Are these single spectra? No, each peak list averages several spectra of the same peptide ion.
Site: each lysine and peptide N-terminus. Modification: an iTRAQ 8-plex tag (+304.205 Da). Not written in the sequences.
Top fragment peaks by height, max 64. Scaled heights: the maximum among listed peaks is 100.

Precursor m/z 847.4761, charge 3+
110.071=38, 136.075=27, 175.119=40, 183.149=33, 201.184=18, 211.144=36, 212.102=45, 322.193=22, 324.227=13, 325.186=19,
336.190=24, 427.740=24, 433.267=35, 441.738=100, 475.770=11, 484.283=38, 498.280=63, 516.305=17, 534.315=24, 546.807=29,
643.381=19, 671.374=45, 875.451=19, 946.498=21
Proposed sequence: QTHPNLPLILYASGSGGLLER (strong)
Modifications: only the fixed ones
Elemental formula: C107[13C]7H186N31[15N]O33
Theoretical neutral mass: 2539.4065 Da
Intensity explained: 85%
Explained peaks:
ion	m/z
immonium H	110.071
immonium Y	136.075
y1+	175.119
internal LP-CO	183.149
internal LP	211.144
internal PN	212.102
internal LPL	324.227
internal PNL	325.186
b3++	336.190
b1+	433.267
b5++	441.738
b6++	498.280
b2-H2O+	516.305
b2+	534.315
b7++	546.807
a3+	643.381
b3+	671.374
y9+	875.451
y10+	946.498

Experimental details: The origin of the sample is Arabidopsis thaliana. MS/MS fragmentation: HCD.